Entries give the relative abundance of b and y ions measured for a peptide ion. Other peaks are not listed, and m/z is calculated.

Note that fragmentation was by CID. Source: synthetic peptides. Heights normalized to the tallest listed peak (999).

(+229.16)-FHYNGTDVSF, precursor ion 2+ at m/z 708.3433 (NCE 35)
253.1183 40 y(2)
352.1867 20 y(3)
377.2386 10 b(1)
424.7163 30 b(5)++
467.2137 30 y(4)
475.2401 50 b(6)++
514.2975 100 b(2)
532.7536 999 b(7)++
568.2613 220 y(5)
582.2878 609 b(8)++
625.8038 480 b(9)++
677.3608 150 b(3)
739.3257 20 y(7)
791.4038 70 b(4)
848.4252 20 b(5)
902.3890 30 y(8)
949.4730 40 b(6)
1039.4480 10 y(9)
1064.4999 90 b(7)
1163.5682 60 b(8)

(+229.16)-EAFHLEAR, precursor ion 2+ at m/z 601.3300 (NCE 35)
175.1190 50 y(1)
246.1561 669 y(2)
357.6923 210 b(4)++
359.2128 170 b(1)
375.1987 30 y(3)
414.2343 100 b(5)++
430.2499 130 b(2)
478.7556 360 b(6)++
488.2827 60 y(4)
514.2742 260 b(7)++
577.3184 240 b(3)
625.3416 100 y(5)
714.3773 310 b(4)
772.4100 120 y(6)
827.4613 220 b(5)
843.4471 280 y(7)
956.5039 999 b(6)
1027.5410 180 b(7)

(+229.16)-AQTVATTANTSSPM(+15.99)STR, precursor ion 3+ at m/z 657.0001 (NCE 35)
276.1666 22 y(2)
301.2073 22 b(1)
304.1471 34 y(5)++
363.1987 45 y(3)
391.1791 22 y(7)++
429.2659 22 b(2)
441.7029 22 y(8)++
498.7244 34 y(9)++
510.2341 22 y(4)
530.3136 56 b(3)
534.2429 34 y(10)++
584.7668 90 y(11)++
607.2868 494 y(5)
629.3820 999 b(4)
635.2906 258 y(12)++
670.8091 34 y(13)++
694.3188 494 y(6)
700.4191 157 b(5)
770.8672 11 y(15)++
781.3509 449 y(7)
801.4668 135 b(6)
834.8965 11 y(16)++
882.3986 157 y(8)
902.5145 79 b(7)
973.5516 123 b(8)
996.4415 191 y(9)
1067.4786 34 y(10)
1087.5945 112 b(9)
1362.7063 11 b(12)

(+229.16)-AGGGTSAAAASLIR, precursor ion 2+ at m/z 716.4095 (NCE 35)
288.2030 30 y(2)
301.2073 300 b(1)
358.2288 190 b(2)
415.2502 170 b(3)
472.2717 320 b(4)
488.3191 100 y(4)
559.3562 120 y(5)
573.3194 230 b(5)
630.3933 200 y(6)
660.3514 250 b(6)
701.4304 320 y(7)
731.3885 420 b(7)
772.4676 220 y(8)
802.4257 609 b(8)
859.4996 330 y(9)
873.4628 529 b(9)
944.4999 430 b(10)
960.5472 160 y(10)
1017.5687 200 y(11)
1031.5319 350 b(11)
1074.5902 280 y(12)
1131.6117 999 y(13)
1144.6160 260 b(12)
1257.7001 440 b(13)

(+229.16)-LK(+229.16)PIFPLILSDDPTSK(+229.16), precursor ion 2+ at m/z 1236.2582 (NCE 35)
376.2757 50 y(1)
463.3078 80 y(2)
564.3555 20 y(3)
661.4082 999 y(4)
690.9728 20 b(8)++
700.5121 390 b(2)
776.4351 200 y(5)
797.5649 10 b(3)
886.5058 10 y(14)++
891.4621 30 y(6)
906.0578 50 b(12)++
910.6490 80 b(4)
954.5842 20 b(13)++
978.4941 110 y(7)
1005.1080 50 b(14)++
1057.7174 260 b(5)
1065.1348 130 y(15)++
1091.5781 80 y(8)
1154.7701 30 b(6)
1204.6622 140 y(9)
1267.8542 70 b(7)
1380.9384 120 b(8)
1414.7991 130 y(11)
1494.0223 100 b(9)
1561.8674 100 y(12)
1581.0544 40 b(10)
1696.0813 320 b(11)
1772.0043 240 y(14)
1811.1083 579 b(12)

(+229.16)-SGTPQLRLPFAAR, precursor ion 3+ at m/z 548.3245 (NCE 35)
175.1190 120 y(1)
246.1561 10 y(2)
281.1608 50 y(5)++
317.1932 50 y(3)
337.7029 30 y(6)++
374.2237 20 b(2)
415.7534 20 y(7)++
464.2616 70 y(4)
472.2954 40 y(8)++
475.2714 350 b(3)
485.2876 300 b(7)++
536.3247 60 y(9)++
541.8296 170 b(8)++
561.3143 539 y(5)
584.8511 90 y(10)++
590.3560 30 b(9)++
635.3749 30 y(11)++
663.8857 559 y(12)++
674.3984 280 y(6)
699.4088 959 b(11)++
700.3827 370 b(5)
734.9273 999 b(12)++
813.4668 150 b(6)
830.4995 20 y(7)